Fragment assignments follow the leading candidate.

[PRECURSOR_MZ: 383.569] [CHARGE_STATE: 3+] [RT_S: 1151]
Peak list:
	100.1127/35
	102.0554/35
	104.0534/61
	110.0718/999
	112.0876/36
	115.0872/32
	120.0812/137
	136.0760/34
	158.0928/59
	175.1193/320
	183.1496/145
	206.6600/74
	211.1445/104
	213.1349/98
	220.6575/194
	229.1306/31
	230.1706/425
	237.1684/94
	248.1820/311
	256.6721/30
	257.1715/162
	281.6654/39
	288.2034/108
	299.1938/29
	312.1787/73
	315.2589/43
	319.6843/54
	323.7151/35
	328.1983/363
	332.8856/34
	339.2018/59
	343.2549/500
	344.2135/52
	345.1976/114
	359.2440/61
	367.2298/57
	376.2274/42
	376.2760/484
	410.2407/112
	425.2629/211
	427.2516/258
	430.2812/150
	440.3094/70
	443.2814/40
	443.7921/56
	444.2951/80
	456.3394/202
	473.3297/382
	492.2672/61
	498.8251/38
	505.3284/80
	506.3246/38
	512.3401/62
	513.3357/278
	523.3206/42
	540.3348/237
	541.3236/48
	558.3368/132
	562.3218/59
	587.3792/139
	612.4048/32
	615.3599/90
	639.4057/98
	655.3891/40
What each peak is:
mz,ion
175.1193,y1
288.2034,y2
425.2629,y3
213.1349,y3²⁺
562.3218,y4
281.6654,y4²⁺
343.2549,b1
456.3394,b2
587.3792,b3
158.0928,y1-NH3
315.2589,a1
104.0534,imm(M)
110.0718,imm(H)
112.0876,imm(R-NH3)
230.1706,cleaved tag
Peptide call: (+229.16)-LLMHHIR - high
Elemental formula: C49[13C]4H90N15[15N]O10S
Cleavages seen: 6 of 6
Protein's organism: Rattus norvegicus
Neutral mass: 1147.685 Da
Order taken from the database: none

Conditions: This one is from Rattus norvegicus. Recorded for this sample: material: adenohypophysis; multiplexed conditions: negative control and GnRH (gonadorelin) treated. The protein sample was treated with trypsin for digestion. Which instrument and fragmentation? Q Exactive HF and HCD.